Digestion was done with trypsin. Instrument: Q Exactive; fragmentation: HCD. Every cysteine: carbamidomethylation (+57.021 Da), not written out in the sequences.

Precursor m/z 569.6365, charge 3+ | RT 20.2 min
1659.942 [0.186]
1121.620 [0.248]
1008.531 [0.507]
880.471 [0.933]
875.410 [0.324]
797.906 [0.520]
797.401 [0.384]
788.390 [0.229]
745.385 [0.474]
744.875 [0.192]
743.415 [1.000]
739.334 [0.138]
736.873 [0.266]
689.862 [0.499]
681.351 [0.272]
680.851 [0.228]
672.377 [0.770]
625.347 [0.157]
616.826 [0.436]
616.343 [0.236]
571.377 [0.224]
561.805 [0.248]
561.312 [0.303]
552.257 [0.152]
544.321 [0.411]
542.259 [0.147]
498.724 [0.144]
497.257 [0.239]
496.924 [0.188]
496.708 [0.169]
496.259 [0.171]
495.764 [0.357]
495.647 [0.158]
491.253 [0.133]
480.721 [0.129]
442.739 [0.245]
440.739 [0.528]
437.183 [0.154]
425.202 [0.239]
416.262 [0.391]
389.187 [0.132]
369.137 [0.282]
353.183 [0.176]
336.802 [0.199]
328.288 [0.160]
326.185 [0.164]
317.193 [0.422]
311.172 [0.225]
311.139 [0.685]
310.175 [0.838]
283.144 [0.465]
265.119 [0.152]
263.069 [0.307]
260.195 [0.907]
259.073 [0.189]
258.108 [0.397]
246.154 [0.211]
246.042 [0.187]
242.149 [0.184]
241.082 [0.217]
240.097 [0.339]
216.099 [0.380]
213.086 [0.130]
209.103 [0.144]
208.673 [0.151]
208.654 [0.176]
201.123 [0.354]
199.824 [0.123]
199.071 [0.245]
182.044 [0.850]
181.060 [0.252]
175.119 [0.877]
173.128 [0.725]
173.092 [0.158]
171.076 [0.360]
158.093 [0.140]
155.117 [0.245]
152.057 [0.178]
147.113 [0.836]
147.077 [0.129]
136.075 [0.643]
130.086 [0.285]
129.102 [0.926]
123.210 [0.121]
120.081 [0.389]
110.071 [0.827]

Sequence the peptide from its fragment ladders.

Precursor neutral mass is 1705.888 Da (m/z 569.6365, charge state 3+).

Reading the y ions from the C-terminus, with water plus a proton (19.018) as the start:
y1 175.119: +156.101 = R
y2 246.154: +71.035 = A
y3 317.193: +71.039 = A
y4 416.262: +99.069 = V
y5 544.321: +128.059 = Q
y6 672.377: +128.056 = Q
y7 743.415: +71.038 = A
y8 880.471: +137.056 = H
y9 1008.531: +128.060 = Q
y10 1121.620: +113.089 = L/I
Spacing between the final y ion and MH+: 585.27 = a gap, left open

These steps get as far as {585.27}LQHAQQVAAR, leaving the gaps open. Each L may be isoleucine.

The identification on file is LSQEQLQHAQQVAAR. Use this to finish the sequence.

Gap 585.27 -> LSQEQ (585.276)
Its calculated mass is 1705.886 Da, and the precursor gives 1705.888.

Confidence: 0.99
Ion assignments: 175.119 y1 +R, 246.154 y2 +A, 317.193 y3 +A, 416.262 y4 +V, 544.321 y5 +Q, 672.377 y6 +Q, 743.415 y7 +A, 880.471 y8 +H, 440.739 y8(2+), 1008.531 y9 +Q, 1121.620 y10 +L, 561.312 y10(2+), 625.347 y11(2+) +Q, 689.862 y12(2+) +E, 797.401 y14(2+) +SQ, 201.123 b2 +LS, 158.093 y1-17, 496.259 y9-17(2+), 616.826 y11-17(2+), 680.851 y12-18(2+), 745.385 y13-17(2+), 311.172 b3-18, 681.351 b6-18, 173.128 a2, 209.103 int HA, 216.099 int SQ, 240.097 int QE-18, 242.149 int QL, 258.108 int QE, 110.071 immonium H, 797.906 y14(2+)+i